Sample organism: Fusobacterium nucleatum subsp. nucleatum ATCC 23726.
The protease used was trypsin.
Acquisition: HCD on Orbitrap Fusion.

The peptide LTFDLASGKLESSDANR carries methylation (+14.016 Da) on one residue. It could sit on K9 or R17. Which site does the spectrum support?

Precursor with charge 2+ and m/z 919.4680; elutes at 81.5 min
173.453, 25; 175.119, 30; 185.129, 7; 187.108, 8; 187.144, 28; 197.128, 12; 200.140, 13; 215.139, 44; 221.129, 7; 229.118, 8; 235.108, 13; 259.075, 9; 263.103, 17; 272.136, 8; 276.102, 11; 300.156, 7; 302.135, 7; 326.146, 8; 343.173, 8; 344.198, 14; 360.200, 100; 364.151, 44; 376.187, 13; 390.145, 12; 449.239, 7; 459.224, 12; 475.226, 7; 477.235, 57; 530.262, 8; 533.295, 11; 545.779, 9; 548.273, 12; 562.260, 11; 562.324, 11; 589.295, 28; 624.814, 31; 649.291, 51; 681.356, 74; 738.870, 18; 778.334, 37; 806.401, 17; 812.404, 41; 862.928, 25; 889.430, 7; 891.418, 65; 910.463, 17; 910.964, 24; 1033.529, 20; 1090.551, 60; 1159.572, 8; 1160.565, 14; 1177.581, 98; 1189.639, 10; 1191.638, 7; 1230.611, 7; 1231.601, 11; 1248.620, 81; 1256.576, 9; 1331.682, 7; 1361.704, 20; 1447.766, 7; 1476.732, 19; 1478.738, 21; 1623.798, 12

With the modification at K9, the peptide reads LTFDLASGK[Methyl]LESSDANR. y3 at 360.200, y6 at 649.291 and y8 at 891.418 can be explained by K9 but not by R17.

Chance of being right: 90%
Fragment matches:
175.12 → y1
360.20 → y3
475.23 → y4
562.26 → y5
649.29 → y6
778.33 → y7
891.42 → y8
1033.53 → y9
1090.55 → y10
545.78 → y10(2+)
1177.58 → y11
589.30 → y11(2+)
1248.62 → y12
624.81 → y12(2+)
1361.70 → y13
681.36 → y13(2+)
1476.73 → y14
738.87 → y14(2+)
1623.80 → y15
812.40 → y15(2+)
862.93 → y16(2+)
215.14 → b2
477.24 → b4
1189.64 → b11
1478.74 → b14
272.14 → y2-17
343.17 → y3-17
1159.57 → y11-18
1160.57 → y11-17
1230.61 → y12-18
1231.60 → y12-17
197.13 → b2-18
344.20 → b3-18
459.22 → b4-18
187.14 → a2
449.24 → a4
910.46 → prec-18(2+)
910.96 → prec-17(2+)
185.13 → int. LA
200.14 → int. GK[Methyl]
229.12 → int. DL
235.11 → int. FD-28
263.10 → int. FD
300.16 → int. DLA
364.15 → int. TFD
376.19 → int. FDL